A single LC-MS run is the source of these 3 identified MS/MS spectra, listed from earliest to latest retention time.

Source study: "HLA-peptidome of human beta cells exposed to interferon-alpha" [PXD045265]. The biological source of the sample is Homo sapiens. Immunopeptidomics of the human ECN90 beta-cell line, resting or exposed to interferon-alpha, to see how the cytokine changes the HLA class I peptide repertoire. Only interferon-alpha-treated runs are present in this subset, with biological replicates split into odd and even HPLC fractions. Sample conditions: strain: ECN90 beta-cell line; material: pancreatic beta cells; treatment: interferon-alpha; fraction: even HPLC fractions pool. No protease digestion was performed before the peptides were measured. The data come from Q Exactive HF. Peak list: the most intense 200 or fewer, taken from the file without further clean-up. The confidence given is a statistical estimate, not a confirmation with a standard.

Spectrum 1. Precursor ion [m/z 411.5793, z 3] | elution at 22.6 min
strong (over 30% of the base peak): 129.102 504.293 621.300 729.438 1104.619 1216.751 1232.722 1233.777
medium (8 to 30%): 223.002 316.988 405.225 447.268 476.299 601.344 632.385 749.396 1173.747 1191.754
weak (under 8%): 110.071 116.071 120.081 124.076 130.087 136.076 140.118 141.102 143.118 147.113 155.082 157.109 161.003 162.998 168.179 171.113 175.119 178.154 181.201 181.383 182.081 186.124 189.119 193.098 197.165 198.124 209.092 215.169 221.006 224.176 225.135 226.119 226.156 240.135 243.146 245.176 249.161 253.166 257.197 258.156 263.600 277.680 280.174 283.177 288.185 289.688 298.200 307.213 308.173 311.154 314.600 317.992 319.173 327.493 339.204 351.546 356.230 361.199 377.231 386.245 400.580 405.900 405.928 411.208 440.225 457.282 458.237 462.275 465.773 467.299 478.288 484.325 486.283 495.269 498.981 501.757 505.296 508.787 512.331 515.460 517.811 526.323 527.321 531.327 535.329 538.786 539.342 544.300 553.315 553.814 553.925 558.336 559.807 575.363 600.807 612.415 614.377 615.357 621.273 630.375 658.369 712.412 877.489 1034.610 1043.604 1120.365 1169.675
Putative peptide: RTFVPGKGSRK
Estimated probability: 99%
Theoretical neutral mass: 1231.7149 Da | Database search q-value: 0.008 | Measured neutral mass: 1231.716 Da | Residues whose order the peaks leave open: R1-T2, G8-R10
What each peak is: 147.113 y1 | 447.268 y4 | 575.363 y5 | 288.185 y5++ | 632.385 y6 | 729.438 y7 | 258.156 b2 | 405.225 b3 | 504.293 b4 | 601.344 b5 | 658.369 b6 | 129.102 y1-H2O | 130.087 y1-NH3 | 558.336 y5-NH3 | 614.377 y6-H2O | 615.357 y6-NH3 | 712.412 y7-NH3 | 486.283 b4-H2O | 377.231 a3 | 476.299 a4 | 630.375 a6 | 405.900 precursor-NH3+++ | 1232.722 precursor | 243.146 internal GKG | 283.177 internal PGK | 120.081 F immonium | 505.296 b4 iso1

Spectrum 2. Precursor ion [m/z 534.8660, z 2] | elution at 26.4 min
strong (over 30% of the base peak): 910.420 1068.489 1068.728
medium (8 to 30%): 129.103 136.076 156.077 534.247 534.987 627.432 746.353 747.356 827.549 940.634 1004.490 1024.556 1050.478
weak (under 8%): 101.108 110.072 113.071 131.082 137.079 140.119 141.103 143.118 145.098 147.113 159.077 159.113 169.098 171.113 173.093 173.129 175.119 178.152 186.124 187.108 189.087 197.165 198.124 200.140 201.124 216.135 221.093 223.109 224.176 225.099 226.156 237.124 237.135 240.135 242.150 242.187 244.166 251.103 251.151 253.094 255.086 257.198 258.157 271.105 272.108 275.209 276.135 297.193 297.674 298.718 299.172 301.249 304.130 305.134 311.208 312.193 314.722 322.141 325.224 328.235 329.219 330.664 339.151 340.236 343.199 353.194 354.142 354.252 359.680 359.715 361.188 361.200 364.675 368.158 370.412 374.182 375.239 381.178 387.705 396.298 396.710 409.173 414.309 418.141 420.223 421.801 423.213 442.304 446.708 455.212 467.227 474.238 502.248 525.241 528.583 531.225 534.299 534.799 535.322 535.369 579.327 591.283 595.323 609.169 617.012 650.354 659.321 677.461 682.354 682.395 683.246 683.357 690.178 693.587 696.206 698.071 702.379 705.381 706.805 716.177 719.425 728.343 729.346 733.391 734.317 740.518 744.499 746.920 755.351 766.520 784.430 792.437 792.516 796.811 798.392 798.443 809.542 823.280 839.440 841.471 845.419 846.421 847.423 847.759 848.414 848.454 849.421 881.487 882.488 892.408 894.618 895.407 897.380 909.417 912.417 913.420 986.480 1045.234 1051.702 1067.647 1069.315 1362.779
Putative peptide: KLSIPVKKR
Estimated probability: 90%
Theoretical neutral mass: 1067.7179 Da | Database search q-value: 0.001 | Measured neutral mass: 1067.717 Da | Residues whose order the peaks leave open: P5-K7
What each peak is: 175.119 y1 | 627.432 y5 | 740.518 y6 | 827.549 y7 | 940.634 y8 | 242.187 b2 | 329.219 b3 | 442.304 b4 | 766.520 b7 | 894.618 b8 | 809.542 y7-H2O | 224.176 b2-H2O | 311.208 b3-H2O | 312.193 b3-NH3 | 101.108 a1 | 414.309 a4 | 1068.728 precursor
Another precursor seems to contribute: GTYSKIM[Oxidation]DH (2+, m/z 534.25): 156.077 y1 | 159.077 b2 | 271.105 y2 | 322.141 b3 | 409.173 b4 | 418.141 y3 | 531.225 y4 | 650.354 b6 | 659.321 y5 | 746.353 y6 | 909.417 y7 | 912.417 b8

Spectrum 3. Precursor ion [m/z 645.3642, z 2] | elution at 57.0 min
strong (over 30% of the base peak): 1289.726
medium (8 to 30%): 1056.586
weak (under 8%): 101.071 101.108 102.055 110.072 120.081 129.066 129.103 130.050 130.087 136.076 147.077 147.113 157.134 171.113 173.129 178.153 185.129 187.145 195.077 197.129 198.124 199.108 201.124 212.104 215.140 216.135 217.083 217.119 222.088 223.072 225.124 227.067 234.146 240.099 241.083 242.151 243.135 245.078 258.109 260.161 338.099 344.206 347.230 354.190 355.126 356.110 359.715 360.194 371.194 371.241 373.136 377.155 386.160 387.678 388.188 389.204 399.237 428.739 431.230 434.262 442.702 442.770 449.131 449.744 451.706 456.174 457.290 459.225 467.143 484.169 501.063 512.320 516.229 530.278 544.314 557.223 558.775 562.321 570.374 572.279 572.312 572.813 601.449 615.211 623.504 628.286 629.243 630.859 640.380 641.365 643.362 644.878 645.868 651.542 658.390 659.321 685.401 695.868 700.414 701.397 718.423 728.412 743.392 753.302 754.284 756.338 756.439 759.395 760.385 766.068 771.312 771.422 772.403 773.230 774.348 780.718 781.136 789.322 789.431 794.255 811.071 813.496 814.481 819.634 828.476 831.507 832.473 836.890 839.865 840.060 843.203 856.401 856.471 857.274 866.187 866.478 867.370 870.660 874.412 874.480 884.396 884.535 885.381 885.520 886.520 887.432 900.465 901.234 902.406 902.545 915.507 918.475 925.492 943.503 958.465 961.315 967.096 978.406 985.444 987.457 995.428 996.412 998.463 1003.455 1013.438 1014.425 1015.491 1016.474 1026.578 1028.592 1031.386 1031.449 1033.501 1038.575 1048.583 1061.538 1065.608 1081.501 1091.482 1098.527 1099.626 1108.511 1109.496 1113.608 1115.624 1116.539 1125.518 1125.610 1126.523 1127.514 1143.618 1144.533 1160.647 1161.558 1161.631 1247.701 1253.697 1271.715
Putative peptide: [Gln->pyro-Glu]-QIYAIRQSISK
Estimated probability: 99%
Theoretical neutral mass: 1288.7139 Da | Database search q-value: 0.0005 | Measured neutral mass: 1288.714 Da | Residues whose order the peaks leave open: Q1-I2
What each peak is: 147.113 y1 | 234.146 y2 | 347.230 y3 | 434.262 y4 | 562.321 y5 | 718.423 y6 | 359.715 y6++ | 831.507 y7 | 902.545 y8 | 1065.608 y9 | 225.124 b2 | 388.188 b3 | 459.225 b4 | 572.312 b5 | 728.412 b6 | 856.471 b7 | 428.739 b7++ | 943.503 b8 | 1056.586 b9 | 1143.618 b10 | 129.103 y1-H2O | 130.087 y1-NH3 | 216.135 y2-H2O | 217.119 y2-NH3 | 544.314 y5-H2O | 700.414 y6-H2O | 701.397 y6-NH3 | 813.496 y7-H2O | 814.481 y7-NH3 | 884.535 y8-H2O | 885.520 y8-NH3 | 442.770 y8-H2O++ | 1048.583 y9-NH3 | 925.492 b8-H2O | 1038.575 b9-H2O | 1125.610 b10-H2O | 197.129 a2 | 360.194 a3 | 431.230 a4 | 828.476 a7 | 915.507 a8 | 1028.592 a9 | 1115.624 a10 | 1289.726 precursor | 101.071 Q immonium | 101.108 K immonium | 136.076 Y immonium | 886.520 y8-NH3 iso1